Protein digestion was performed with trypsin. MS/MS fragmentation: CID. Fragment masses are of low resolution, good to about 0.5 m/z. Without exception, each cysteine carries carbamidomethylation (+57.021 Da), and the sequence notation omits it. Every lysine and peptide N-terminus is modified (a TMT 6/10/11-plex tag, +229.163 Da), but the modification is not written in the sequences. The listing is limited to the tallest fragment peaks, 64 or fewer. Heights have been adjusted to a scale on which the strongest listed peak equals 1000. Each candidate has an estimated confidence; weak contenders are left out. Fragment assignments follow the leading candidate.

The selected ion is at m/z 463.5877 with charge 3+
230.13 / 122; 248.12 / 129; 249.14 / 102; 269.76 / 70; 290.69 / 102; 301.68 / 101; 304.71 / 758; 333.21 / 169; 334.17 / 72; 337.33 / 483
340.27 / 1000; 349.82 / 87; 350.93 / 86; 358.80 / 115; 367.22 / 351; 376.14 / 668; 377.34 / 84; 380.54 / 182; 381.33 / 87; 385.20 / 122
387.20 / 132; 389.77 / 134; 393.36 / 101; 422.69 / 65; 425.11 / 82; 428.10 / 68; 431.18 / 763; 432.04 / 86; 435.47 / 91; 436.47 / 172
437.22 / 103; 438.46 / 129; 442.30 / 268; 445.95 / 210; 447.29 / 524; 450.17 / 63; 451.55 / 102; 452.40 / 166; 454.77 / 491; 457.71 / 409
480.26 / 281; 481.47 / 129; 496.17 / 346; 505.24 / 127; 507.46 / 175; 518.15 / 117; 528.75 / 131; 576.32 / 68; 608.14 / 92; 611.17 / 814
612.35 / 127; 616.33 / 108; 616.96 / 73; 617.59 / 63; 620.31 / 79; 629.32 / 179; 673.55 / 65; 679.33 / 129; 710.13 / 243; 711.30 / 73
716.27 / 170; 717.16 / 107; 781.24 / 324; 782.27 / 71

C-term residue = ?
R, that is, arginine.

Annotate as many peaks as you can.
304.71 b3++ | 333.21 y3+ | 340.27 b4++ | 367.22 b1+ | 389.77 b5++ | 447.29 b6++ | 457.71 precursor-H2O+++ | 480.26 b2+ | 496.17 y4+ | 528.75 b7++ | 608.14 b9++ or b3+ | 611.17 y5+ | 612.35 y5+ M+1 | 679.33 b4+ | 710.13 y6+ | 711.30 y6+ M+1 | 781.24 y7+ | 782.27 y7+ M+1

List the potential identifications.
HLQAVDYASR (almost certain)